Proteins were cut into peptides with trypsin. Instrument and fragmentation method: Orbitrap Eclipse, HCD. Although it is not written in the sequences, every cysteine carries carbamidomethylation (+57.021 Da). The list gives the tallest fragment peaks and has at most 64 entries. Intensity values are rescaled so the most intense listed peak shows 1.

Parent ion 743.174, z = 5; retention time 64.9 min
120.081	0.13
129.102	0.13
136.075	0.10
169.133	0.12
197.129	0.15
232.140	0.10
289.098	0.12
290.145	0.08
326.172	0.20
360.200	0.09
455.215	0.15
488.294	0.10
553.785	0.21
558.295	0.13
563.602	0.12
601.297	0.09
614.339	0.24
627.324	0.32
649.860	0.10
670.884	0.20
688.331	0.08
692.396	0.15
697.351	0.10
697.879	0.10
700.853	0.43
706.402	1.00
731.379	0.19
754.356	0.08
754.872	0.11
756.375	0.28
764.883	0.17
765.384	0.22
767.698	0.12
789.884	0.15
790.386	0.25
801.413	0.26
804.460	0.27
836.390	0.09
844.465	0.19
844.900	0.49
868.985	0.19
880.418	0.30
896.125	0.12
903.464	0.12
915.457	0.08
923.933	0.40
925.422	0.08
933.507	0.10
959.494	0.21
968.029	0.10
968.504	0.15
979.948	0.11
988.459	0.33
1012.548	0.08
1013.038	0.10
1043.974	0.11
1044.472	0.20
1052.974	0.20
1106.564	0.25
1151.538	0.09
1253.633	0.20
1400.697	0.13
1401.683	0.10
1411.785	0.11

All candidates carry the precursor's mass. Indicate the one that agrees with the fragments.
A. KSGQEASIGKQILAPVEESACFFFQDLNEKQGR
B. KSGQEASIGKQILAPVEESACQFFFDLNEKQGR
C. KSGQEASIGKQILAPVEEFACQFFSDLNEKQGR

B, peptide KSGQEASIGKQILAPVEESACQFFFDLNEKQGR. Count the b and y ions that match: 25 for A, 31 for B and 20 for C.

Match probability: 99%
Peak labels: 706.40 -> b14²⁺, 844.90 -> y13²⁺, 700.85 -> y11²⁺, 923.93 -> y15²⁺, 988.46 -> y16²⁺, 627.32 -> y10²⁺, 880.42 -> y14²⁺, 756.38 -> y12-NH3²⁺, 804.46 -> b16²⁺, 801.41 -> b8, 1106.56 -> y9, 614.34 -> b12²⁺, 765.38 -> y12²⁺ M+1, 959.49 -> y8, 553.79 -> y9²⁺, 1052.97 -> y17²⁺, 1044.47 -> y17-NH3²⁺, 670.88 -> b13²⁺, 1253.63 -> y10, 326.17 -> internal PVE, 868.99 -> b17²⁺, 731.38 -> y6, 844.47 -> y7, 764.88 -> y12²⁺, 455.22 -> internal PVEE, 197.13 -> internal PV, 120.08 -> imm. F, 1400.70 -> y11, 563.60 -> y13³⁺, 289.10 -> internal CQ, 767.70 -> y19³⁺, 169.13 -> internal PV-CO, 1411.79 -> b14, 1043.97 -> y17-H2O²⁺, 979.95 -> y16-NH3²⁺, 933.51 -> b18²⁺, 232.14 -> y2, 488.29 -> y4, 601.30 -> b6, 836.39 -> y13-NH3²⁺, 360.20 -> y3, 688.33 -> b7, 1012.55 -> b20²⁺